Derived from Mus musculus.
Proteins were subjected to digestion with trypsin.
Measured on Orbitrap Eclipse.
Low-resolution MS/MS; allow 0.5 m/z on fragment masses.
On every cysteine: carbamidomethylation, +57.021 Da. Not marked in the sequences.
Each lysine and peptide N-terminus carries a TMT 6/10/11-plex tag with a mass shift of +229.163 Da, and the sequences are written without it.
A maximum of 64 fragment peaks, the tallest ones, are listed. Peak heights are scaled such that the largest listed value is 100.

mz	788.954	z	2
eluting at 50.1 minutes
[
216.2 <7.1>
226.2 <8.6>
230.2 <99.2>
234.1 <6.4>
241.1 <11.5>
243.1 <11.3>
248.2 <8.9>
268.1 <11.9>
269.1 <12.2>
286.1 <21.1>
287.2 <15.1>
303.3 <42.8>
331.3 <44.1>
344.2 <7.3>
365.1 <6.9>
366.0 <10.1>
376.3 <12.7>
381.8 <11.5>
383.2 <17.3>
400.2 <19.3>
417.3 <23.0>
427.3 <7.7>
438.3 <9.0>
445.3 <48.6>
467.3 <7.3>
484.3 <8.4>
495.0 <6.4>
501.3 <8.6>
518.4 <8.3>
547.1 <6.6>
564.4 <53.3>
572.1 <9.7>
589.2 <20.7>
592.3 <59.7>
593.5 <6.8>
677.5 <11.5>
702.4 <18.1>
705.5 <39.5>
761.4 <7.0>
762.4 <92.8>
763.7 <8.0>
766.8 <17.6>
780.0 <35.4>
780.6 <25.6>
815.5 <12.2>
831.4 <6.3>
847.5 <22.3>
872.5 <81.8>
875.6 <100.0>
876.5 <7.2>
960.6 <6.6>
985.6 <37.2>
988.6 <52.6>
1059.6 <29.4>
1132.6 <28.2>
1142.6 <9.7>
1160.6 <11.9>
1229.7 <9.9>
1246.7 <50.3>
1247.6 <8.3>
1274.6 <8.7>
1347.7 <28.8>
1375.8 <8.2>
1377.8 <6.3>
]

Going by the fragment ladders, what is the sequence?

The precursor m/z of 788.954 at charge 2+ translates to a neutral mass of 1575.893 Da.

In the y series, reading runs from the C-terminus and begins at water plus a proton (19.018):
y ion 518.4: +499.4 = a gap, not read here
y ion 589.2: +70.8 = A
y ion 702.4: +113.2 = L/I
y ion 815.5: +113.1 = L/I
y ion 872.5: +57.0 = G
y ion 985.6: +113.1 = L/I
y ion 1132.6: +147.0 = F
y ion 1246.7: +114.1 = N
Last y -> MH+ (whole peptide): 330.2 = T with the terminal +229.16

b series (read from the N-terminus; start 1.007, a proton):
b1 331.3: +330.3 = T with the terminal +229.16
b2 445.3: +114.0 = N
b3 592.3: +147.0 = F
b4 705.5: +113.2 = L/I
b5 762.4: +56.9 = G
b6 875.6: +113.2 = L/I
b7 988.6: +113.0 = L/I
b8 1059.6: +71.0 = A
b9 1160.6: +101.0 = T
b10 1274.6: +114.0 = N
Subtract the last b ion from the whole peptide (MH+, less water): 284.3 = perhaps F + H, or H + M(+15.99), or Q + R (order unknown)

Together the steps give TNFLGLLATN(284.3 Da), with each open stretch written as its mass. I and L are not distinguished.

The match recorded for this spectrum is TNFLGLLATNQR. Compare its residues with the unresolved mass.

The gap of 284.3 is QR, calculated 284.160.
The whole peptide comes to 1575.894 Da, against 1575.893 measured.

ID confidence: very high
Assigned peaks: 518.4 y4 | 589.2 y5 +A | 702.4 y6 +L | 815.5 y7 +L | 872.5 y8 +G | 985.6 y9 +L | 1132.6 y10 +F | 1246.7 y11 +N | 331.3 b1 +T | 445.3 b2 +N | 592.3 b3 +F | 705.5 b4 +L | 762.4 b5 +G | 875.6 b6 +L | 988.6 b7 +L | 1059.6 b8 +A | 1160.6 b9 +T | 1274.6 b10 +N | 286.1 y2-NH3 | 400.2 y3-NH3 | 501.3 y4-NH3 | 484.3 y9-H2O^2+ | 1229.7 y11-NH3 | 427.3 b2-H2O | 1142.6 b9-H2O | 564.4 a3 | 677.5 a4 | 847.5 a6 | 960.6 a7 | 303.3 a1 or y2 | 417.3 a2 or y3 | 780.0 prec-H2O^2+ | 593.5 b3 isotope | 876.5 b6 isotope | 1247.6 y11 isotope